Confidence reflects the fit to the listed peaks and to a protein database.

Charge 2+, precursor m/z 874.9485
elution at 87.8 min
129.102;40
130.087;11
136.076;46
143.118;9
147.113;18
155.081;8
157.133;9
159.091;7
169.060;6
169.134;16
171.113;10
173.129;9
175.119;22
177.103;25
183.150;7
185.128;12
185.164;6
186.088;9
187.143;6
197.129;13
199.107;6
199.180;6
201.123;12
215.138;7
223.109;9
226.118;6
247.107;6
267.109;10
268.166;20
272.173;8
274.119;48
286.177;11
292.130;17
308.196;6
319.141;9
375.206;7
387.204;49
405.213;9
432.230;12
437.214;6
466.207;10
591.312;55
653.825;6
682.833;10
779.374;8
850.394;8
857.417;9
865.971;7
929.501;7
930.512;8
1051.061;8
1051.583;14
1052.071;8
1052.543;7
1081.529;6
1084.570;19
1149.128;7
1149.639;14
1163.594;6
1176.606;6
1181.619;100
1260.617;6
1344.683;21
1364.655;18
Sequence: [+57.0215]-FSIYPPIPGEESSLR (35%); alternatively anything else (65%)
Identified fragments:
y11: 1181.619
y5: 591.312
b3-H2O: 387.204
b2-H2O: 274.119
immonium Y: 136.076
a1: 177.103
y1: 175.119
y12: 1344.683
int IPG: 268.166
y10: 1084.570
b2: 292.130
int SI: 201.123
b3: 405.213
int SI-CO: 173.129
int PG: 155.081
int PPI: 308.196

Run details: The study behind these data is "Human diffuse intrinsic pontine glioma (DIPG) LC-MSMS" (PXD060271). The material is from Homo sapiens. The study examines how H3.3K27M oncohistones drive CREB5/ID1 expression to sustain stem-like states in diffuse intrinsic pontine glioma (DIPG) cells, and how CREB5 works with the chromatin remodeler BRG1. This dataset is an anti-Flag immunoprecipitation mass spectrometry experiment in DIPG cells, comparing a Flag-tagged bait with an empty vector control. The sample was digested using trypsin. Fragment spectra were generated by HCD and measured on Q Exactive HF.